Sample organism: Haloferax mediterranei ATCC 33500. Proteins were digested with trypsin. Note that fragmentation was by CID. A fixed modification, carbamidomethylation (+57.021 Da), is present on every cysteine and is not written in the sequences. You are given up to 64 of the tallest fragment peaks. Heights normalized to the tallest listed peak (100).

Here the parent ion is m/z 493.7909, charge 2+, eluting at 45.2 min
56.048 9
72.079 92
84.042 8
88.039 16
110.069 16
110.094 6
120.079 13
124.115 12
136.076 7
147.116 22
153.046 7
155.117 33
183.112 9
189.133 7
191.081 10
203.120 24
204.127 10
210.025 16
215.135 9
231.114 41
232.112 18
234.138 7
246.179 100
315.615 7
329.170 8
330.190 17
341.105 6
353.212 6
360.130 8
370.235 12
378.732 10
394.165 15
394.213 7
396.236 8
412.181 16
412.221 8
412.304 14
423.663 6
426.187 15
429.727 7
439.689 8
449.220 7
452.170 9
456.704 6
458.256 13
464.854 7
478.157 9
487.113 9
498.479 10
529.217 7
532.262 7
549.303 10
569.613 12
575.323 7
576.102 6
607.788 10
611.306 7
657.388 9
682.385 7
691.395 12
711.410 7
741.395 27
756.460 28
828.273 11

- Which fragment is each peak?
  {"147.116": "y1", "246.179": "y2", "458.256": "y4", "657.388": "y6", "756.460": "y7", "378.732": "y7²⁺", "231.114": "b2", "330.190": "b3", "741.395": "b7", "412.221": "b8-NH3²⁺", "203.120": "a2", "72.079": "imm. V", "88.039": "imm. D"}

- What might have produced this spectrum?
  * VMVAKPDVK, probability 0.90

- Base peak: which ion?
  The ion at m/z 246.179 is y2, corresponding to the last 2 residues (VK), charge 1+.

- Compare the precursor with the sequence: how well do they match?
  Calculated m/z: 493.7888; error: +4.3 ppm.

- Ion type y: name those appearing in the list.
  y1, y2, y4, y6 and y7.